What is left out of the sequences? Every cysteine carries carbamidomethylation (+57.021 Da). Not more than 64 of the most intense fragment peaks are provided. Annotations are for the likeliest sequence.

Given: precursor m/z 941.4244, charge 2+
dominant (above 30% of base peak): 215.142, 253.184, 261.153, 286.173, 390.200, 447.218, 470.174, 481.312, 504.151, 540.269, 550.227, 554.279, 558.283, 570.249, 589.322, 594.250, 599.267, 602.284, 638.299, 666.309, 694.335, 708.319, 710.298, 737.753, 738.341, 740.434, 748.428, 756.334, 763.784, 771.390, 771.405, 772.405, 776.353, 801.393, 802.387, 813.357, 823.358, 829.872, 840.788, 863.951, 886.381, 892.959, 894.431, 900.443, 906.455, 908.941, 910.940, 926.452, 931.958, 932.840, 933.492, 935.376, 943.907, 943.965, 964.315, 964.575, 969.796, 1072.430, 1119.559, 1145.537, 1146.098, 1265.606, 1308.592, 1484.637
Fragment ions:
261.15	y2
390.20	y3
447.22	y4
771.41	y7
900.44	y8
1145.54	y10
666.31	b6
813.36	y15-NH3++
738.34	b14-NH3++
Peptide matches:
  (pyro)-QKDDPVANMEPVQGENK, 90%
Elemental formula: C78H124N22O30S
Theoretical neutral mass: 1880.8574 Da
Backbone bonds with an ion: 7 of 16
Protein match: Dynein axonemal assembly factor 10 (DNAAF10, Q96MX6)
Protein's organism: Homo sapiens
Neutral mass: 1880.834 Da
Order not fixed by the main ion series: Q1-V6, N8-M9, P11-Q13, N16-K17

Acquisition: The biological material was derived from Homo sapiens. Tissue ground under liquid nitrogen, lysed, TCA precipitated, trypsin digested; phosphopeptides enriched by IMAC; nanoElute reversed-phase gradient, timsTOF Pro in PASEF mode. Conditions of this sample: material: esophagogastric junction tissue. Proteins were cut into peptides with trypsin.